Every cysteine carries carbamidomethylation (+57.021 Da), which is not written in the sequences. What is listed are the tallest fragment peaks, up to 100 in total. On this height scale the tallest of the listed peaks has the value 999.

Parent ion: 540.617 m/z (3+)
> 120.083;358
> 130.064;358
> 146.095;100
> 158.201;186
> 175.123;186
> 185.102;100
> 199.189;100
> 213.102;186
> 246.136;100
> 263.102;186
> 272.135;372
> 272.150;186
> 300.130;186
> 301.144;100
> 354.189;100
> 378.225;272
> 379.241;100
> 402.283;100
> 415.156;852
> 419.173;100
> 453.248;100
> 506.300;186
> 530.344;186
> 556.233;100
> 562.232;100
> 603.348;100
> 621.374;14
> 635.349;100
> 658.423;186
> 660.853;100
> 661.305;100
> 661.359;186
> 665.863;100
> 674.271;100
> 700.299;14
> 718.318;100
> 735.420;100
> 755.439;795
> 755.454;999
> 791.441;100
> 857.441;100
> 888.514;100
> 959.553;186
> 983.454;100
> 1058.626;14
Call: (+26)-SWDFVGFPQQVKR (very likely)
Monoisotopic mass: 1618.8256 Da | Explained intensity: 55% | Cleavages seen: 10 of 12 | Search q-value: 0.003 | Measured neutral mass: 1618.829 Da
Assignments: 120.083 is immonium F; 175.123 is y1; 263.102 is int. DF; 272.135 is a2; 300.130 is b2; 378.225 is y6++; 402.283 is y3; 415.156 is b3; 453.248 is int. PQQV; 530.344 is y4; 562.232 is b4; 603.348 is y10++; 658.423 is y5; 660.853 is y11++; 661.305 is b5; 700.299 is b6-H2O; 718.318 is b6; 755.454 is y6; 959.553 is y8; 1058.626 is y9

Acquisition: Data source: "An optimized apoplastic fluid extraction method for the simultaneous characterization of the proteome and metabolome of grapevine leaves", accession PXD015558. Source organism: Vitis vinifera. Sample details: material: leaf apoplastic fluid; extract: apoplastic proteins, methanol/ammonium acetate precipitated, in-gel trypsin digest. Protease for the digest: trypsin. Spectrometer: TripleTOF 6600.